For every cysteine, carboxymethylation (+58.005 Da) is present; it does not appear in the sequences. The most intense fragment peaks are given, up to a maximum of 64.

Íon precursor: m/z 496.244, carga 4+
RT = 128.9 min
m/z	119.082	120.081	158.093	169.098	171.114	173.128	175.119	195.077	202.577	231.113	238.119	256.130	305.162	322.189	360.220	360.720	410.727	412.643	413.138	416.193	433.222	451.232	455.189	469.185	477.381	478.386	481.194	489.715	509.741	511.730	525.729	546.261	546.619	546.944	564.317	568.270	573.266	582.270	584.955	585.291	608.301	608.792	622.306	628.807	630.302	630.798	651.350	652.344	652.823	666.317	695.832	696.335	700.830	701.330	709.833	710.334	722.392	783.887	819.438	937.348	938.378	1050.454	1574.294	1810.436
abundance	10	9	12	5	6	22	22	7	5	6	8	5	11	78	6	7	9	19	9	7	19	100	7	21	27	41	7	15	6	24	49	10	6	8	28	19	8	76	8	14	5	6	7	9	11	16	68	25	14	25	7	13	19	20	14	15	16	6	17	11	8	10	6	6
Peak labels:
m/z 175.12: y1 +R
m/z 322.19: y2 +F
m/z 451.23: y3 +E
m/z 564.32: y4 +I
m/z 651.35: y5 +S
m/z 722.39: y6 +A
m/z 819.44: y7 +P
m/z 783.89: y14++
m/z 937.35: b9
m/z 1050.45: b10 +I
m/z 158.09: y1-NH3
m/z 305.16: y2-NH3
m/z 433.22: y3-H2O
m/z 238.12: internal PAS-H2O
m/z 256.13: internal PAS
m/z 120.08: imm(F)
Call: TQDASGPELILPASIEFR plus a calcium ion in place of two protons (+37.947 Da), site not determined [90%]
Protein's organism: Homo sapiens; Precursor neutral mass: 1980.947 Da

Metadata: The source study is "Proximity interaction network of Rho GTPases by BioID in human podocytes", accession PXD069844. Origin (species): Homo sapiens. BioID proximity labelling in immortalized human podocytes with BirA-tagged RhoA, Rac1 and Cdc42 baits. Baits cover wild-type, nucleotide-free and constitutively active forms to map interactors of each nucleotide state. Conditions of this sample: material: immortalized podocytes, streptavidin pulldown; treatment: BioID bait Rac1; genotype: nucleotide-free mutant. The protease used was trypsin. The mass spectrometer was Orbitrap Fusion.